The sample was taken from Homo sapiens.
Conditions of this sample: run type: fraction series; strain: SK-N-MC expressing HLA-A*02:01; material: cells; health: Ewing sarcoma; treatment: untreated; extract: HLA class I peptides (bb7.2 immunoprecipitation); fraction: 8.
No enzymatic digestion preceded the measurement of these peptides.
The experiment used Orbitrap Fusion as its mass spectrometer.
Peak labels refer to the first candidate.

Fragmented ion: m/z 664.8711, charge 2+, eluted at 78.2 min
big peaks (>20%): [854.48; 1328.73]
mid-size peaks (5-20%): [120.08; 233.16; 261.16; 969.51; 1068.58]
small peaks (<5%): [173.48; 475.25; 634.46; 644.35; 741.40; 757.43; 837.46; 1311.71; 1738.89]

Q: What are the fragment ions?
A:
mz,ion
644.35,y5
757.43,y6 +L
854.48,y7 +P
969.51,y8 +D
1068.58,y9 +V
261.16,b2 +FL
475.25,b4 +VD
837.46,y7-NH3
233.16,a2
1328.73,precursor
120.08,immonium F

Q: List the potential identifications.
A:
1) FLVDPLNNQRL (0.99)

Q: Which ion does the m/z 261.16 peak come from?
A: m/z 261.16 is assigned as b2, that is, the first 2 residues (FL), charge 1+.

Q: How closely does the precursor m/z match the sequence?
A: theoretical_mz=664.8697; error=+2.1 ppm.